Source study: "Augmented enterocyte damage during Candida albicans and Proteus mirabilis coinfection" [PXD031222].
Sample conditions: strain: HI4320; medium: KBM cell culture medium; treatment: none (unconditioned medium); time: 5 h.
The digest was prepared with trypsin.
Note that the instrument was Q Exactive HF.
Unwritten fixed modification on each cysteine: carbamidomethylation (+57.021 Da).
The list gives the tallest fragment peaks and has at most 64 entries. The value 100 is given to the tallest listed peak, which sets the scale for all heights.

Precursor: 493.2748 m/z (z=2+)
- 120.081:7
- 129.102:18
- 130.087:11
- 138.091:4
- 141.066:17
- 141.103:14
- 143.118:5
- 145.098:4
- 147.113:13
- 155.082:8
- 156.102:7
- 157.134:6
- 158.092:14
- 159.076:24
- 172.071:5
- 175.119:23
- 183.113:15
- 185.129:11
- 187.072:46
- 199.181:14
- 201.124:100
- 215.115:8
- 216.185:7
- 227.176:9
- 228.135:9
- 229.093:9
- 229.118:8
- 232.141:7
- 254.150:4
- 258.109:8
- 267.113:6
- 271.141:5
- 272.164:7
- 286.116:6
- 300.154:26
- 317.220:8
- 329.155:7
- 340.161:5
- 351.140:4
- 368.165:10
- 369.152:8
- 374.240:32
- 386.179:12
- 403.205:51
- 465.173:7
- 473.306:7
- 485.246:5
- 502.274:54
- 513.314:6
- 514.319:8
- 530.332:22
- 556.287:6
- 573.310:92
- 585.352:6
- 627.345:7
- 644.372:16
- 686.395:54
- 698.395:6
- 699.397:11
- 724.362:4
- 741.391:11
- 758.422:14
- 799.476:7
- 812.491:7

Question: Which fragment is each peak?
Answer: 175.12 [y1 +R], 232.14 [y2 +G], 403.21 [y4 +GN], 502.27 [y5 +V], 573.31 [y6 +A], 686.40 [y7 +L], 799.48 [y8 +I], 187.07 [b2 +GE], 300.15 [b3 +I], 158.09 [y1-NH3], 215.12 [y2-NH3], 329.16 [y3-NH3], 386.18 [y4-NH3], 485.25 [y5-NH3], 556.29 [y6-NH3], 159.08 [a2], 272.16 [a3], 157.13 [internal LA-CO], 172.07 [internal GN], 185.13 [internal LA], 199.18 [internal IL-CO], 227.18 [internal IL], 228.14 [internal AVG], 229.09 [internal GNG], 271.14 [internal VGN]

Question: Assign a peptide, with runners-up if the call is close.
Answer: GEILAVGNGR - secure, 99%
Likely also present: DLNNGVGGLK (2+), giving 147.11 [y1], 229.12 [b2], 317.22 [y3], 374.24 [y4], 473.31 [y5], 530.33 [y6], 644.37 [y7], 758.42 [y8]